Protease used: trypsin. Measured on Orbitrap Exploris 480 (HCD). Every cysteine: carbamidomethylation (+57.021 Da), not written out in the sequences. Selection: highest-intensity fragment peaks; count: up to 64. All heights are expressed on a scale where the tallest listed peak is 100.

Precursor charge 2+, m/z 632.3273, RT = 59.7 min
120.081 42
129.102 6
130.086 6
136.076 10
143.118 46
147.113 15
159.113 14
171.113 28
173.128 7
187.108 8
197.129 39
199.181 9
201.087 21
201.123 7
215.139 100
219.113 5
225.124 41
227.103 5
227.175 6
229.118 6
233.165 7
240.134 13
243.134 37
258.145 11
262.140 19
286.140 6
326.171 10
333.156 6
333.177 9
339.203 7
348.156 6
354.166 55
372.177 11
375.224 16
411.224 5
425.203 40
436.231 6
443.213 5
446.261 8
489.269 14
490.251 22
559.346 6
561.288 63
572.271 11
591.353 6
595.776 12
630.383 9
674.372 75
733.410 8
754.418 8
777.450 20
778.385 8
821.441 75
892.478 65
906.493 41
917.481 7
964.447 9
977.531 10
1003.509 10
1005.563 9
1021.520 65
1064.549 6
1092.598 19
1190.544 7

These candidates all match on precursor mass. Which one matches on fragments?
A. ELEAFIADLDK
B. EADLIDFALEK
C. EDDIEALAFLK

A, namely ELEAFIADLDK. Matching the b and y ions to the spectrum gives 13 for A, 2 for B and 1 for C.

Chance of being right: 0.99
Fragment assignments: 147.113 -> y1, 262.140 -> y2, 375.224 -> y3, 490.251 -> y4, 561.288 -> y5, 674.372 -> y6, 821.441 -> y7, 411.224 -> y7^2+, 892.478 -> y8, 1021.520 -> y9, 243.134 -> b2, 372.177 -> b3, 443.213 -> b4, 129.102 -> y1-H2O, 130.086 -> y1-NH3, 1003.509 -> y9-H2O, 225.124 -> b2-H2O, 354.166 -> b3-H2O, 425.203 -> b4-H2O, 572.271 -> b5-H2O, 215.139 -> a2, 201.087 -> int EA, 201.123 -> int DL-CO, 219.113 -> int AF, 229.118 -> int DL, 348.156 -> int EAF, 120.081 -> imm(F)